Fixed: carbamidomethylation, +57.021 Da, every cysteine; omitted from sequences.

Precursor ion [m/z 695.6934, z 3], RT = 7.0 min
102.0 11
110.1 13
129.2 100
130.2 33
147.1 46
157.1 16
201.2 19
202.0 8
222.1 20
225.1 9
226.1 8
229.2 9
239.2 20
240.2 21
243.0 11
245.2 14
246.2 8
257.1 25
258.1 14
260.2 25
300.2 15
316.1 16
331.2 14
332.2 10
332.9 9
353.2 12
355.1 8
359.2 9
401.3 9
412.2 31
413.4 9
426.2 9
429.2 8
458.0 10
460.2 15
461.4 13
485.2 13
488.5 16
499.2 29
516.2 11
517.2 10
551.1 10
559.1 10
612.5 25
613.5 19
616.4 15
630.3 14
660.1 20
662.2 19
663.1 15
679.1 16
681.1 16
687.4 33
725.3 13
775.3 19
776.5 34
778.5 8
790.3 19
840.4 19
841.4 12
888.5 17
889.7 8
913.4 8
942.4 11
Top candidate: KKVEALDEACTDLLSHQK
Match probability: 99%
Not ruled out: nothing close
Calculated mass: 2084.0572 Da; Bonds covered: 9 of 17; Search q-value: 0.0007; Neutral mass: 2084.058 Da
Peak annotations:
110.1	immonium H
129.2	b2(2+) or y1-18
147.1	y1
229.2	a2
240.2	b2-17
257.1	b2
412.2	y3
413.4	y3 13C
485.2	b4
499.2	y4
551.1	y9(2+)
681.1	b12(2+)
725.3	y6
840.4	y7
841.4	y7 13C
913.4	b8

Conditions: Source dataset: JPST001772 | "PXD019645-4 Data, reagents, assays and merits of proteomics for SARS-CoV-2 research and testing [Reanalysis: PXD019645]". Spectral libraries for DIA and PRM assays of viral proteins were also generated. Proteolysis was carried out with trypsin. Measurements were performed with Orbitrap Fusion Lumos as the instrument. Fragment m/z values are accurate only to about 0.5.